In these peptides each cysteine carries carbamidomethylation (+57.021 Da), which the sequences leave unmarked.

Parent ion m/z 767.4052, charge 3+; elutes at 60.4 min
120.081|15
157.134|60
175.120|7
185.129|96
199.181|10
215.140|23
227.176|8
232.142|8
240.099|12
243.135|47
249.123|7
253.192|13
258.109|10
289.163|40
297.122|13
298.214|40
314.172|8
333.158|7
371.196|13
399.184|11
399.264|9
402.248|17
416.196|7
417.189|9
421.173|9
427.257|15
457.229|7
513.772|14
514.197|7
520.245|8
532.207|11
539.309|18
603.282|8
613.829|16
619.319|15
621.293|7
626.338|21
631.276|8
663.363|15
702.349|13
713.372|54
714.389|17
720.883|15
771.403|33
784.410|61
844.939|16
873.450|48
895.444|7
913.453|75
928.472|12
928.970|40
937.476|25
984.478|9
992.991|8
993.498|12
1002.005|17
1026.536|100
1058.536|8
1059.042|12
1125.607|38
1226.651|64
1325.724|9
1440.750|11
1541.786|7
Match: ALLEQGFTDVTVLEASSHIGGR, probability 0.99
PTMs: none
Molecular formula: C100H162N28O34
Calculated monoisotopic mass: 2299.1808 Da
Precursor error: +5.6 ppm
Protein's organism: Homo sapiens
Precursor neutral mass: 2299.194 Da
Order taken from the database: A1-L2
Ions assigned: immonium F at 120.081 | a2 at 157.134 | y1 at 175.120 | b2 at 185.129 | internal-LL-CO at 199.181 | internal-LE-CO at 215.140 | internal-LL at 227.176 | y2 at 232.142 | internal-EQ-H2O at 240.099 | internal-LE at 243.135 | internal-FT at 249.123 | internal-EQ at 258.109 | y3 at 289.163 | b3 at 298.214 | internal-LEA at 314.172 | internal-QGF at 333.158 | internal-LEQ at 371.196 | a4 at 399.264 | y4 at 402.248 | internal-GFTD at 421.173 | b4 at 427.257 | y9++ at 457.229 | y10++ at 513.772 | y5 at 539.309 | y12++ at 613.829 | y6 at 626.338 | y13++ at 663.363 | y7 at 713.372 | y14++ at 720.883 | y15++ at 771.403 | y8 at 784.410 | y16++ at 844.939 | y17++ at 873.450 | y9-H2O at 895.444 | y9 at 913.453 | y18-H2O++ at 928.472 | y18-NH3++ at 928.970 | y18++ at 937.476 | y19-H2O++ at 992.991 | y19-H2O++ isotope at 993.498 | y19++ at 1002.005 | y10 at 1026.536 | y20++ at 1058.536 | y20++ isotope at 1059.042 | y11 at 1125.607 | y12 at 1226.651 | y13 at 1325.724 | y14 at 1440.750 | y15 at 1541.786

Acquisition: The biological material was derived from Homo sapiens. Protein cleavage by trypsin. The method of fragmentation was HCD.